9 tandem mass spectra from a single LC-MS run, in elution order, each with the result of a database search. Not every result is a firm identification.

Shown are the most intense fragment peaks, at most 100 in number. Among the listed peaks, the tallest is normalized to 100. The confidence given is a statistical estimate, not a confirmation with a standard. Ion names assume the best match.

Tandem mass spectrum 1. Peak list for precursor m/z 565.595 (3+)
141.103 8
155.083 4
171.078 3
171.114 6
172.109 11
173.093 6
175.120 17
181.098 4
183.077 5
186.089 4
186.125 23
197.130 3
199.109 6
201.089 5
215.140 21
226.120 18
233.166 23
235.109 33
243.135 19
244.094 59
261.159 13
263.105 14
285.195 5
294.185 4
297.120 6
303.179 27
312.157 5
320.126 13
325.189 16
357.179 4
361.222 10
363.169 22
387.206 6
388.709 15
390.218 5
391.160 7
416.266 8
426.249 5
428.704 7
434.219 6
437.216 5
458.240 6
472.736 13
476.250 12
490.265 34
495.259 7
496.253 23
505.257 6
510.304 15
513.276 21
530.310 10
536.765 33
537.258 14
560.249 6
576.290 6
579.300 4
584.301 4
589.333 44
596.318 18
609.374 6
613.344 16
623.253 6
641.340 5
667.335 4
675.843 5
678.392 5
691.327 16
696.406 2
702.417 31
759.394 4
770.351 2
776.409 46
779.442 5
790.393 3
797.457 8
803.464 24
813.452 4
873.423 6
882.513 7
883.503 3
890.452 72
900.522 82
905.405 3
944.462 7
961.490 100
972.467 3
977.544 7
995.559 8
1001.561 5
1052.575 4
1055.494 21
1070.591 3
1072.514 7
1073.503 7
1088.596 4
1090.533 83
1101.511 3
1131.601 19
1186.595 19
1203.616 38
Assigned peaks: y(1)+ +R = 175.120; y(3)+ +AG = 303.179; y(4)+ +M = 434.219; y(5)+ +A = 505.257; y(6)+ +A = 576.290; y(7)+ +D = 691.327; y(8)+ +V = 790.393; y(11)+ +PGQ = 1072.514; y(11)++ = 536.765; b(5)+ = 623.253; b(8)+ +PGQ = 905.405; b(10)++ +VD = 560.249; y(11)-NH3+ = 1055.494
Peptide call: [Formyl]-DWHGVPGQVDAAMAGR
How sure: very low, 30%

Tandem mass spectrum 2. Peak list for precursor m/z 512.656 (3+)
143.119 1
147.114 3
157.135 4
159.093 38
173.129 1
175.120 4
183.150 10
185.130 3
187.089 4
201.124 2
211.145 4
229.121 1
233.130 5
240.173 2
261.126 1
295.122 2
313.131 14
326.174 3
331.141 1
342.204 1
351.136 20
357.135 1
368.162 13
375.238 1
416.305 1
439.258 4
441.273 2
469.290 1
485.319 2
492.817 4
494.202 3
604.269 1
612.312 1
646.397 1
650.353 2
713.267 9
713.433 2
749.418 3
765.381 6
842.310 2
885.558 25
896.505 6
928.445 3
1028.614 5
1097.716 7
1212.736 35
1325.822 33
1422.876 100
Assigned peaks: y(1)+ +R = 175.120; y(3)+ +IK = 416.305; y(5)+ +TE = 646.397; y(7)+ +PK[Methyl] = 885.558; y(8)++ +V = 492.817; y(9)+ +L = 1097.716; y(10)+ +D = 1212.736; y(11)+ +L = 1325.822; y(12)+ +P = 1422.876; b(2)+ +IP = 211.145; b(4)+ +LD = 439.258; a(2)+ = 183.150; internal-LD-CO = 201.124; internal-LD = 229.121; internal-PK[Methyl] = 240.173; internal-PLD = 326.174; internal-LDL = 342.204; internal-LDLV = 441.273
Peptide call: IPLDLVPK[Methyl]TEIKR
How sure: high, 85%
Formula: C71H126N18O19; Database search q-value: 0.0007; Protein match: Complement C5 (C5, P01031)

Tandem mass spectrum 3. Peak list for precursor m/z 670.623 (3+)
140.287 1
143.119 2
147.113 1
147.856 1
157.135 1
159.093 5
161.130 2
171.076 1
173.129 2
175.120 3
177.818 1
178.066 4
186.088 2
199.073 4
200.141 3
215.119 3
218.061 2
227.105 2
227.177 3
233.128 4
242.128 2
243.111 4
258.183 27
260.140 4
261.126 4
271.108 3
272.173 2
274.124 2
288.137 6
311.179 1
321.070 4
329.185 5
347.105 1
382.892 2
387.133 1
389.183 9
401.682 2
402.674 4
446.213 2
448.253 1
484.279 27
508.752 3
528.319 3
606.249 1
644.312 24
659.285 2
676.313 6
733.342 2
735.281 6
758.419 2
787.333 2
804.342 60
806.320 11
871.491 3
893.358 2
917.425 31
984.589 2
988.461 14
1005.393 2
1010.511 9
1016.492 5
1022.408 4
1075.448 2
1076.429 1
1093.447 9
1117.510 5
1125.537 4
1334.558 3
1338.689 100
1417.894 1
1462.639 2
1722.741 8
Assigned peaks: y(1)+ +K[Methyl] = 161.130; y(2)+ +P = 258.183; y(4)+ +PE = 484.279; y(5)+ +C[Carbamidomethyl] = 644.312; y(6)+ +C[Carbamidomethyl] = 804.342; y(6)++ = 402.674; y(7)+ +L = 917.425; y(8)+ +A = 988.461; y(9)+ +E = 1117.510; y(11)+ +GC[Carbamidomethyl] = 1334.558; y(12)+ +Q = 1462.639; y(14)+ +PY = 1722.741; b(2)+ +WT = 288.137; b(5)+ +PYQ = 676.313; b(6)+ +G = 733.342; b(7)+ +C[Carbamidomethyl] = 893.358; b(8)+ +E = 1022.408; b(9)+ +A = 1093.447; y(1)-H2O+ = 143.119; b(5)-NH3+ = 659.285; b(8)-NH3+ = 1005.393; b(9)-H2O+ = 1075.448; b(9)-NH3+ = 1076.429; a(2)+ = 260.140; internal-QG = 186.088; internal-GC[Carbamidomethyl] = 218.061; internal-PE = 227.105; internal-PY-CO = 233.128; internal-PY = 261.126; internal-LC[Carbamidomethyl] = 274.124; internal-C[Carbamidomethyl]C[Carbamidomethyl] = 321.070; internal-GC[Carbamidomethyl]E = 347.105; internal-C[Carbamidomethyl]PE = 387.133; internal-PYQ = 389.183; internal-PYQGC[Carbamidomethyl]E = 735.281; imm(W) = 159.093
Peptide call: WTPYQGC[Carbamidomethyl]EALC[Carbamidomethyl]C[Carbamidomethyl]PEPK[Methyl]
How sure: high, 90%
Formula: C87H128N22O27S3; Protein match: C4b-binding protein alpha chain (C4BPA, P04003)

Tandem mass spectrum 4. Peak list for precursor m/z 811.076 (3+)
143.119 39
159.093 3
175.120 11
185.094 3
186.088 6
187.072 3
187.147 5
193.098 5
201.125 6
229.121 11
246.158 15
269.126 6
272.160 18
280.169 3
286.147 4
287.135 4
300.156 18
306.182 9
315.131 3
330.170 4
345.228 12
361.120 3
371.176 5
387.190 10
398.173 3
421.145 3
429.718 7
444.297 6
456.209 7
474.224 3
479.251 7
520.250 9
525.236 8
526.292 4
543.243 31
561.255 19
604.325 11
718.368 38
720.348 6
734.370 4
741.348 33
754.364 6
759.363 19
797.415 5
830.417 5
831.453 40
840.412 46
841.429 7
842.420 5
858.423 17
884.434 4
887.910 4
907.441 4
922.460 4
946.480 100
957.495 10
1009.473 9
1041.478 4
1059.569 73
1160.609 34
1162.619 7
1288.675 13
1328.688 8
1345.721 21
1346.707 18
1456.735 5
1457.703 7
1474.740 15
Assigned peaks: y(1)+ +R = 175.120; y(2)+ +A = 246.158; y(3)+ +V = 345.228; y(4)+ +V = 444.297; y(5)+ +C[Carbamidomethyl] = 604.325; y(6)+ +N = 718.368; y(7)+ +L = 831.453; y(8)+ +D = 946.480; y(9)+ +L = 1059.569; y(10)+ +T = 1160.609; y(11)+ +Q = 1288.675; y(12)+ +G = 1345.721; y(13)+ +E = 1474.740; b(2)+ +[Carbamidomethyl]-IE = 300.156; b(3)+ +S = 387.190; b(4)+ +S = 474.224; b(5)+ +S = 561.255; b(7)+ +PT = 759.363; b(8)+ +V = 858.423; b(9)+ +V = 957.495; y(12)-NH3+ = 1328.688; y(13)-H2O+ = 1456.735; y(13)-NH3+ = 1457.703; b(4)-H2O+ = 456.209; b(5)-H2O+ = 543.243; b(7)-H2O+ = 741.348; b(8)-H2O+ = 840.412; a(1)+ = 143.119; a(2)+ = 272.160; internal-SP = 185.094; internal-GQ = 186.088; internal-EG = 187.072; internal-TV = 201.125; internal-VE = 229.121; internal-GQT-H2O = 269.126; internal-GQT = 287.135; internal-EGQ = 315.131; internal-TLD = 330.170; internal-PTVVE = 526.292
Peptide call: [Carbamidomethyl]-IESSSPTVVEGQTLDLNC[Carbamidomethyl]VVAR
How sure: moderate, 65%
Also possible: IE[Carbamidomethyl]SSSPTVVEGQTLDLNC[Carbamidomethyl]VVAR - very low, 5%

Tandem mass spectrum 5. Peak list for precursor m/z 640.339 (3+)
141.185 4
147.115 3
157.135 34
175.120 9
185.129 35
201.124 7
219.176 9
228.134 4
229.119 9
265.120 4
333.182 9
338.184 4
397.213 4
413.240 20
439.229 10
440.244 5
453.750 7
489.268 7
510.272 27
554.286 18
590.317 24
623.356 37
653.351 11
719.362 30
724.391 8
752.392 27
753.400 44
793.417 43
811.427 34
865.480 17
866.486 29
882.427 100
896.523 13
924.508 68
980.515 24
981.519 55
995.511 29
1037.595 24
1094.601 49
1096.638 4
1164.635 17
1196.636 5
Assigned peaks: y(1)+ +K = 147.115; y(3)+ +GE = 333.182; y(4)+ +K[Formyl] = 489.268; y(5)+ +T = 590.317; y(6)+ +E = 719.362; y(7)+ +Y = 882.427; y(8)+ +I = 995.511; b(3)+ +RPW = 440.244; b(4)+ +N = 554.286; b(5)+ +V = 653.351; b(6)+ +A = 724.391; b(7)+ +S = 811.427; b(8)+ +L = 924.508; b(9)+ +I = 1037.595; b(7)-H2O+ = 793.417; b(7)-H2O++ = 397.213; b(8)-H2O++ = 453.750; internal-SL = 201.124
Peptide call: RPWNVASLIYETK[Formyl]GEK
How sure: high, 85%
Formula: C87H135N23O26; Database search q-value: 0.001; Protein match: Complement component C9 (C9, P02748)

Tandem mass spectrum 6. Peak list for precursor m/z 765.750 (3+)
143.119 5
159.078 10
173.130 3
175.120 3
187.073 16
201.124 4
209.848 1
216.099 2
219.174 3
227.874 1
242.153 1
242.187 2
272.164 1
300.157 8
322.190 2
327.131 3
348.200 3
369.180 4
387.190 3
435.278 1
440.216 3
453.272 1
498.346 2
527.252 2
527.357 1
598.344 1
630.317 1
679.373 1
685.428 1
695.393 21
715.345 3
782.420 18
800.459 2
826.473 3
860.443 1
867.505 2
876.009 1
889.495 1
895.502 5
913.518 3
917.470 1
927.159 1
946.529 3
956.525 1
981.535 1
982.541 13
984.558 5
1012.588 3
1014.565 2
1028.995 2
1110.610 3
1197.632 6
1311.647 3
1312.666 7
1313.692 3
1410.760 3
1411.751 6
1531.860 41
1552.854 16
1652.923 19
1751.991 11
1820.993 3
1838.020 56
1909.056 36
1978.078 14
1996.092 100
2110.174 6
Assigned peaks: y(1)+ +R = 175.120; y(2)+ +F = 322.190; y(3)+ +L = 435.278; y(4)+ +Y = 598.344; y(5)+ +P = 695.393; y(5)++ = 348.200; y(6)+ +S = 782.420; y(7)+ +L = 895.502; y(8)+ +S = 982.541; y(9)+ +Q = 1110.610; y(10)+ +S = 1197.632; y(11)+ +N = 1311.647; y(12)+ +V = 1410.760; y(13)+ +K[Methyl] = 1552.854; y(14)++ +V = 826.473; y(15)++ +V = 876.009; y(16)+ +S = 1838.020; y(17)+ +A = 1909.056; y(18)+ +S = 1996.092; b(2)+ +DA = 187.073; b(3)+ +L = 300.157; b(4)+ +S = 387.190; b(10)+ = 984.558; b(13)+ +NSQ = 1313.692; y(16)-NH3+ = 1820.993; y(17)-NH3++ = 946.529; y(18)-H2O+ = 1978.078; b(4)-H2O+ = 369.180; b(5)-H2O+ = 440.216; b(6)-H2O+ = 527.252; b(9)-H2O+ = 867.505; a(2)+ = 159.078; a(3)+ = 272.164; internal-LS-CO = 173.130; internal-LS = 201.124; internal-SQ = 216.099; internal-VK[Methyl] = 242.187
Peptide call: DALSASVVK[Methyl]VNSQSLSPYLFR
How sure: high, 90%
Formula: C103H167N27O32; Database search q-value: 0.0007; Protein match: Secreted phosphoprotein 24 (SPP2, Q13103)

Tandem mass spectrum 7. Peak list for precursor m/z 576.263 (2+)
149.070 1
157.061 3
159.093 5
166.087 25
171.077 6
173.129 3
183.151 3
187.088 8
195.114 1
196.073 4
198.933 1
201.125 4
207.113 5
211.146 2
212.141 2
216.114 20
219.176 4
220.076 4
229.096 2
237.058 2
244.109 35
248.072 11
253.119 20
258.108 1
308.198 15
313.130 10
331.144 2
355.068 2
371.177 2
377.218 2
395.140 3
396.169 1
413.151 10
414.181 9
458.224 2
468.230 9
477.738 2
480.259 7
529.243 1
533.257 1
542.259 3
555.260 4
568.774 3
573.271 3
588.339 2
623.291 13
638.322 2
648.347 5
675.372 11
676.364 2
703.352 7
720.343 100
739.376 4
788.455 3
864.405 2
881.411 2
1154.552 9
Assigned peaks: y(1)+ +F = 166.087; y(2)+ +S = 253.119; y(3)+ +C[Carbamidomethyl] = 413.151; y(5)+ +PI = 623.291; y(6)+ +P = 720.343; b(2)+ +GW = 244.109; b(3)+ +S = 331.144; b(5)+ +TP = 529.243; b(7)+ +PI = 739.376; y(3)-H2O+ = 395.140; b(3)-H2O+ = 313.130; b(4)-H2O+ = 414.181; a(2)+ = 216.114; internal-PI-CO = 183.151; internal-PP = 195.114; internal-PI = 211.146; internal-C[Carbamidomethyl]S-CO = 220.076; internal-C[Carbamidomethyl]S = 248.072; internal-PPI = 308.198; internal-PIC[Carbamidomethyl] = 371.177; internal-PPIC[Carbamidomethyl] = 468.230; internal-PPIC[Carbamidomethyl]S = 555.260; imm(W) = 159.093
Peptide call: GWSTPPIC[Carbamidomethyl]SF
How sure: very high, 99%
Formula: C53H74N12O15S; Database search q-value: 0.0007; Protein match: Complement factor H-related protein 5 (CFHR5, Q9BXR6); Specificity: one end was not made by the enzyme

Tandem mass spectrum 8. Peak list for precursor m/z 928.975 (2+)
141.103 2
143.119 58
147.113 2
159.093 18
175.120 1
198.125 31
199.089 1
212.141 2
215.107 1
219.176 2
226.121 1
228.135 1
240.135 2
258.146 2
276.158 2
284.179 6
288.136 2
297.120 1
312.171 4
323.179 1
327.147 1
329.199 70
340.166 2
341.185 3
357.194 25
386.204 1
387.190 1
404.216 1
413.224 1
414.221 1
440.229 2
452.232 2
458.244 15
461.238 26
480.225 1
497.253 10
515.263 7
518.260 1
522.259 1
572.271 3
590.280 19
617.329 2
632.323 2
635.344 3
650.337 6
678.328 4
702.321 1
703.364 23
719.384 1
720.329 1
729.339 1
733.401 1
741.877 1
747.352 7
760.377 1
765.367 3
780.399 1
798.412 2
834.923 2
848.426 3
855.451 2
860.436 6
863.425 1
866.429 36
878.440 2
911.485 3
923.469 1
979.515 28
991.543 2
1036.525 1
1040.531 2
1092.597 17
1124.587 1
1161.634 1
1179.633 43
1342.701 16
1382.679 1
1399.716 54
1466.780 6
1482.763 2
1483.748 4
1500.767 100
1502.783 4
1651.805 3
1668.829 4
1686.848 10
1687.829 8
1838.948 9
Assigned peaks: y(1)+ +K = 147.113; y(2)+ +E = 276.158; y(3)+ +Q = 404.216; y(4)+ +G = 461.238; y(5)+ +E = 590.280; y(6)+ +L = 703.364; y(7)+ +Y = 866.429; y(8)+ +L = 979.515; y(9)+ +L = 1092.597; y(10)+ +S = 1179.633; y(11)+ +Y = 1342.701; y(12)+ +G = 1399.716; y(13)+ +T = 1500.767; y(14)+ +W = 1686.848; b(2)+ +[Carbamidomethyl]-LW = 357.194; b(3)+ +T = 458.244; b(4)+ +G = 515.263; b(5)+ +Y = 678.328; b(6)+ +S = 765.367; b(7)+ +L = 878.440; y(2)-H2O+ = 258.146; y(3)-H2O+ = 386.204; y(3)-NH3+ = 387.190; y(5)-H2O+ = 572.271; y(7)-H2O+ = 848.426; y(12)-NH3+ = 1382.679; y(13)-H2O+ = 1482.763; y(13)-NH3+ = 1483.748; y(13)-H2O++ = 741.877; y(14)-H2O+ = 1668.829; y(14)-H2O++ = 834.923; b(3)-H2O+ = 440.229; b(4)-H2O+ = 497.253; b(6)-H2O+ = 747.352; b(7)-H2O+ = 860.436; a(1)+ = 143.119; a(2)+ = 329.199; a(5)+ = 650.337; internal-WT = 288.136; imm(W) = 159.093
Peptide call: [Carbamidomethyl]-LWTGYSLLYLEGQEK
How sure: moderate, 80%

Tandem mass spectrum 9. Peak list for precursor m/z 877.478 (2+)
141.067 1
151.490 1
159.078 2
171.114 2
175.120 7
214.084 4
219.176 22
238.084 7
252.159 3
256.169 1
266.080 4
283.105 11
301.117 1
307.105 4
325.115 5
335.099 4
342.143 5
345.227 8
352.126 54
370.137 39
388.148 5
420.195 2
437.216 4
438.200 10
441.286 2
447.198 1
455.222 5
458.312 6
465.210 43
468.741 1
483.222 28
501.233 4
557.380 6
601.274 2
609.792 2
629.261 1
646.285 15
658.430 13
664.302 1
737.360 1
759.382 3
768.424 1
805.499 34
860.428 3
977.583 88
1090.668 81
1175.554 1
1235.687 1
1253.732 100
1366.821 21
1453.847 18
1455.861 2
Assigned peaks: y(1)+ +R = 175.120; y(3)+ +GI = 345.227; y(4)+ +I = 458.312; y(5)+ +V = 557.380; y(6)+ +T = 658.430; y(7)+ +F = 805.499; y(9)+ +TA = 977.583; y(10)+ +L = 1090.668; y(11)+ +Y = 1253.732; y(12)+ +L = 1366.821; y(13)+ +S = 1453.847; b(2)+ +[Carbamidomethyl]-EN = 301.117; b(3)+ +S = 388.148; b(4)+ +L = 501.233; b(5)+ +Y = 664.302; y(4)-NH3+ = 441.286; b(2)-H2O+ = 283.105; b(3)-H2O+ = 370.137; b(4)-H2O+ = 483.222; b(5)-H2O+ = 646.285; b(7)-H2O+ = 860.428; a(1)+ = 159.078; internal-IG = 171.114
Peptide call: [Carbamidomethyl]-ENSLYLTAFTVIGIR
How sure: very low, 35%
Also possible: E[Carbamidomethyl]NSLYLTAFTVIGIR - very low, 20%

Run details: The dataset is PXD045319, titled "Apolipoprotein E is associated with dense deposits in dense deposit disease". Species: Homo sapiens. enzyme=trypsin.